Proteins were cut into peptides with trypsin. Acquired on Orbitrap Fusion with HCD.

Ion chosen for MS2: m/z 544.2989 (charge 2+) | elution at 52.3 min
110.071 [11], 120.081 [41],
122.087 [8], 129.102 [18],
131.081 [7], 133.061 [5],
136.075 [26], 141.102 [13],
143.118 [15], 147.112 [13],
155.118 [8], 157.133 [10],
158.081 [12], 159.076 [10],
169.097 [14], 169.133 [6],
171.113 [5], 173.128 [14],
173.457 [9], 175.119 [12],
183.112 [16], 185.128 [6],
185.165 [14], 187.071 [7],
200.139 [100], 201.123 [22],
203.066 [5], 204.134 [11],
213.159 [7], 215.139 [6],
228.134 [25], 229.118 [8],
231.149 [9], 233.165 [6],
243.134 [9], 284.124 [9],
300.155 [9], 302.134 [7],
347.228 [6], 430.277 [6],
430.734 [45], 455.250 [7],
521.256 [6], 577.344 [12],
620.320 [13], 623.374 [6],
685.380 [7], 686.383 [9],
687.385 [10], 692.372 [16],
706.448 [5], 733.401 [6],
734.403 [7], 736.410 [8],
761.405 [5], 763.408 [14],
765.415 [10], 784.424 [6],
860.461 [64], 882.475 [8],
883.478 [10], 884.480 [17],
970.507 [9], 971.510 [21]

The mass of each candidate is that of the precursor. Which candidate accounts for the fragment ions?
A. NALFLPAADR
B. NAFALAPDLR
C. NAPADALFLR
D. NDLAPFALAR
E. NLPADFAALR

Option E: NLPADFAALR.

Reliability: firm, 99%
Fragment annotation:
imm F	120.081
y1	175.119
a2	200.139
b2	228.134
int PAD	284.124
y4	430.277
y8^2	430.734
y5	577.344
y6	692.372
y7	763.408
y8	860.461